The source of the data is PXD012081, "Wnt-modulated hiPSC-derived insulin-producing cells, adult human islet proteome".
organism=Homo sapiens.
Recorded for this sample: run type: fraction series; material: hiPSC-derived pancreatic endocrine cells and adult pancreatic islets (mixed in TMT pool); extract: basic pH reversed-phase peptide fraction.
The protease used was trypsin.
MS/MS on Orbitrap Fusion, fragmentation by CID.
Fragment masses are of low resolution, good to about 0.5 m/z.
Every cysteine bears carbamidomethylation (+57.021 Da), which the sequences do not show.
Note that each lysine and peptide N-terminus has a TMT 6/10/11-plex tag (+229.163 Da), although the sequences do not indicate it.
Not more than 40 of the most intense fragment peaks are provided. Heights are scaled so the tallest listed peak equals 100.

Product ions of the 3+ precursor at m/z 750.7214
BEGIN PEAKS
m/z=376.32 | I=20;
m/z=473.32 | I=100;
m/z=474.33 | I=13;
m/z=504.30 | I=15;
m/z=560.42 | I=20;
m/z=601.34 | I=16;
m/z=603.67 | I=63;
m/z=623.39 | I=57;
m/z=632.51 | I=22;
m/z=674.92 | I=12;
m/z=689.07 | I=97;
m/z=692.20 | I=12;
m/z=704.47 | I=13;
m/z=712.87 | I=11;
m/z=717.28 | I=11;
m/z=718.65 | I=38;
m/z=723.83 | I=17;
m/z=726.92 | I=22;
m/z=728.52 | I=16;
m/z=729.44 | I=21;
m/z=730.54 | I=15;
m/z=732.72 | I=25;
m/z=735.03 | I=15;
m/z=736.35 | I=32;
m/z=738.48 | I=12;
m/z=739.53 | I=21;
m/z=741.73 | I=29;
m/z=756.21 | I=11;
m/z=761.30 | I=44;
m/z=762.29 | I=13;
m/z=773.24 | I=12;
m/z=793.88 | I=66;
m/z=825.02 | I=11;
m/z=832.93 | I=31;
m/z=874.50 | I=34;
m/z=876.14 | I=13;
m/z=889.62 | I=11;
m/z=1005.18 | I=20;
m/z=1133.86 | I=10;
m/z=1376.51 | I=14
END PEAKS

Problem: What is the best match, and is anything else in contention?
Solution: NCVCLEGGSGIICQPK
Confidence: 99%

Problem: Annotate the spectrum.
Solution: {"376.32": "y1", "473.32": "y2", "601.34": "y3", "761.30": "y4", "874.50": "y5", "623.39": "y10^2", "504.30": "b2", "560.42": "b8^2", "603.67": "b9^2", "632.51": "b10^2", "1376.51": "b11", "689.07": "b11^2", "889.62": "b14^2", "736.35": "b12-H2O^2", "474.33": "y2 isotope", "762.29": "y4 isotope"}

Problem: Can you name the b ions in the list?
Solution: b2, b8, b9, b10, b11 and b14.